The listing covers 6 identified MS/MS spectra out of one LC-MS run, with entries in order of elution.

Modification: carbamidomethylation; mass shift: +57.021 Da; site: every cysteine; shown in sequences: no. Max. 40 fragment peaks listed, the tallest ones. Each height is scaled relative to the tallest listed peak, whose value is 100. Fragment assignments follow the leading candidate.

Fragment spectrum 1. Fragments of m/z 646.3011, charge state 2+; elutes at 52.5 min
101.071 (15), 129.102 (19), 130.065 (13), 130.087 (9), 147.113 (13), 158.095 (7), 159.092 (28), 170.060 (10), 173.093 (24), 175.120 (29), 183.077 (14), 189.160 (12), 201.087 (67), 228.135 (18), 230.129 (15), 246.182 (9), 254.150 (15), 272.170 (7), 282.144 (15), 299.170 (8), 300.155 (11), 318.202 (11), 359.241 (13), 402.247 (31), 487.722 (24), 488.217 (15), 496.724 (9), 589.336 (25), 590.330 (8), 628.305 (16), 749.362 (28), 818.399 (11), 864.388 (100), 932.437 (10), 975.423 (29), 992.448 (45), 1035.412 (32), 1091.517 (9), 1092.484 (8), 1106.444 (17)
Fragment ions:
175.120 → y(1) +R
359.241 → y(3) +AL
589.336 → y(5) +TE
749.362 → y(6) +C
864.388 → y(7) +D
992.448 → y(8) +Q
496.724 → y(8)++
1091.517 → y(9) +V
201.087 → b(2) +EA
300.155 → b(3) +V
158.095 → y(1)-NH3
975.423 → y(8)-NH3
487.722 → y(8)-H2O++
488.217 → y(8)-NH3++
183.077 → b(2)-H2O
282.144 → b(3)-H2O
173.093 → a(2)
228.135 → internal-VQ
299.170 → internal-AVQ
101.071 → imm. Q
First choice: EAVQDCTEALR
Certainty: 0.99

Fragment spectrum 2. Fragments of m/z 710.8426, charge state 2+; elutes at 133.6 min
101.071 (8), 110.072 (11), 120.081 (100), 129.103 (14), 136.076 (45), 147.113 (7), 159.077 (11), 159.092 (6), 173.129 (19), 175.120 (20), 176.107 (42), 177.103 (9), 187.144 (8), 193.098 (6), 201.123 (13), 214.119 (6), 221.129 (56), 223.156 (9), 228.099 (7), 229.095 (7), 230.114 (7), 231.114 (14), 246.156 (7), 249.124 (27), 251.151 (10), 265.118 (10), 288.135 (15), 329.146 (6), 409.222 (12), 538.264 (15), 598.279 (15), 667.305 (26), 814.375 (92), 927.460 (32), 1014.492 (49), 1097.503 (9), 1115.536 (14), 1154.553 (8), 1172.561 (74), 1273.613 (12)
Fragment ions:
175.120 → y(1) +R
246.156 → y(2) +A
409.222 → y(3) +Y
538.264 → y(4) +E
667.305 → y(5) +E
814.375 → y(6) +F
927.460 → y(7) +I
1014.492 → y(8) +S
1115.536 → y(9) +T
1172.561 → y(10) +G
1273.613 → y(11) +T
249.124 → b(2) +FT
1154.553 → y(10)-H2O
231.114 → b(2)-H2O
288.135 → b(3)-H2O
221.129 → a(2)
159.077 → internal-TG
173.129 → internal-SI-CO
201.123 → internal-SI
120.081 → imm. F
136.076 → imm. Y
First choice: FTGTSIFEEYAR
Certainty: 0.99

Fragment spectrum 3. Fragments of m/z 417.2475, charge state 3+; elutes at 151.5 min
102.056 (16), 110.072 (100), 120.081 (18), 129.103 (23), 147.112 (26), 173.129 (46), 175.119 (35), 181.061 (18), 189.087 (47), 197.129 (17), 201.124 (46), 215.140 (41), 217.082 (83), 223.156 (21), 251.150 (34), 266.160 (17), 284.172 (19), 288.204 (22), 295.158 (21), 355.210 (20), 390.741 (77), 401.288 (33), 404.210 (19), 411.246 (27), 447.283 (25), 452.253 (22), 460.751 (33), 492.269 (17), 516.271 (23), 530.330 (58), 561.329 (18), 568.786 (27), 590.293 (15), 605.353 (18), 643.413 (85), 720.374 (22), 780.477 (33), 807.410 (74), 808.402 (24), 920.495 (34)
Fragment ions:
175.119 → y(1) +R
288.204 → y(2) +L
401.288 → y(3) +I
530.330 → y(4) +E
643.413 → y(5) +L
780.477 → y(6) +H
390.741 → y(6)++
447.283 → y(7)++ +L
452.253 → b(4)-H2O
590.293 → b(5)-NH3
295.158 → b(5)-H2O++
411.246 → parent-H2O+++
223.156 → internal-LH-CO
251.150 → internal-LH
102.056 → imm. E
110.072 → imm. H
First choice: QDLLHLEILR
Certainty: 0.99

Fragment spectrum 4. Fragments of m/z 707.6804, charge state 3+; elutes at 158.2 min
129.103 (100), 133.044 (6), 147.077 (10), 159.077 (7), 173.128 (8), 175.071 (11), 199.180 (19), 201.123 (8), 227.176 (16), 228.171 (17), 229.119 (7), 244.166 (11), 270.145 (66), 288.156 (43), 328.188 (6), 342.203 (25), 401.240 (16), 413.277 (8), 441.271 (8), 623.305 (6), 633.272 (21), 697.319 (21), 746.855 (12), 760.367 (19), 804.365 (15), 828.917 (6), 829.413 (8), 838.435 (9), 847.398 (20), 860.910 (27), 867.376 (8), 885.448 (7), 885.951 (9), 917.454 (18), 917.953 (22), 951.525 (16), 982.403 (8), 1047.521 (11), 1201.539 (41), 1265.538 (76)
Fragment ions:
760.367 → y(6)
847.398 → y(7) +S
1047.521 → y(9) +SI
917.454 → y(17)++
159.077 → b(2) +SA
129.103 → y(1)-H2O
133.044 → imm. C(cam)
917.953 → y(17)++ M+1
First choice: SAEEAASMLAISISPDQCIK
Certainty: 0.90

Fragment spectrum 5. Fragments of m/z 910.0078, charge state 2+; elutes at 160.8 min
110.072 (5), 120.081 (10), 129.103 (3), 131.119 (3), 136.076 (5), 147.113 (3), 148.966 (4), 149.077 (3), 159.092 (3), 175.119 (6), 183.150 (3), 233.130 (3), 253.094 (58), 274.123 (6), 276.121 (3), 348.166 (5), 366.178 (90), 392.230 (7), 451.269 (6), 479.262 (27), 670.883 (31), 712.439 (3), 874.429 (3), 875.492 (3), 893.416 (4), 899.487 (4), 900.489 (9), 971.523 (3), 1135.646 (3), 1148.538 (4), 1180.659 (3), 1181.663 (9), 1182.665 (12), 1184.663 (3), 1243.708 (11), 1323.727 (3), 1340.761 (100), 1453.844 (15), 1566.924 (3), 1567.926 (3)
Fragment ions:
175.119 → y(1) +R
712.439 → y(6)
875.492 → y(7) +Y
1243.708 → y(11)
1340.761 → y(12) +P
670.883 → y(12)++
1453.844 → y(13) +L
1566.924 → y(14) +I
253.094 → b(2) +DH
366.178 → b(3) +I
479.262 → b(4) +L
1323.727 → y(12)-NH3
348.166 → b(3)-H2O
451.269 → a(4)
110.072 → imm. H
136.076 → imm. Y
1567.926 → y(14) M+1
First choice: DHILPPSAIYPVVLER
Certainty: 0.90

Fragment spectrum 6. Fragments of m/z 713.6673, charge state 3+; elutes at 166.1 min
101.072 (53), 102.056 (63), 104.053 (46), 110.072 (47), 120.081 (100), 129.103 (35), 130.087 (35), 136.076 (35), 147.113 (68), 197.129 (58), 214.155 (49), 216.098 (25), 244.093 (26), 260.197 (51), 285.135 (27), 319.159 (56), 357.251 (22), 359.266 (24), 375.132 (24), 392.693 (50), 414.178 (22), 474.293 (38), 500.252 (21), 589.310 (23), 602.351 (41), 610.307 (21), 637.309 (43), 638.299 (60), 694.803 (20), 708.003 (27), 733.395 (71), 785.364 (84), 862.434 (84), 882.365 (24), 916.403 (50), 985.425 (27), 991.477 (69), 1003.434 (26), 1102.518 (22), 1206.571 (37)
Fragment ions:
147.113 → y(1) +K
260.197 → y(2) +L
359.266 → y(3) +V
474.293 → y(4) +D
602.351 → y(5) +Q
733.395 → y(6) +M
862.434 → y(7) +E
991.477 → y(8) +E
1206.571 → y(10) +SQ
129.103 → y(1)-H2O
130.087 → y(1)-NH3
1102.518 → y(9)-NH3
500.252 → b(4)-H2O
637.309 → b(5)-H2O
638.299 → b(5)-NH3
319.159 → b(5)-H2O++
785.364 → b(6)-NH3
392.693 → b(6)-H2O++
916.403 → b(7)-NH3
1003.434 → b(8)-NH3
694.803 → b(11)-H2O++
882.365 → b(14)-NH3++
101.072 → a(1)
214.155 → a(2)
216.098 → internal-SQ
244.093 → internal-QD
285.135 → internal-FH
375.132 → internal-MQD
414.178 → internal-EFH
102.056 → imm. E
104.053 → imm. M
110.072 → imm. H
120.081 → imm. F
First choice: QLEFHFMSQEEMQDVLK
Certainty: 0.99

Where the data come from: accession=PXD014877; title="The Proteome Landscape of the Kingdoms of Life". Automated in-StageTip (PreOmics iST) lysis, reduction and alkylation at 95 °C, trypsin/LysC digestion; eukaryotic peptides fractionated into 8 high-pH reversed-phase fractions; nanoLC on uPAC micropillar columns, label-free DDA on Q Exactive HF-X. Enzymatic digestion was performed using trypsin. The technique used to fragment the peptides was HCD.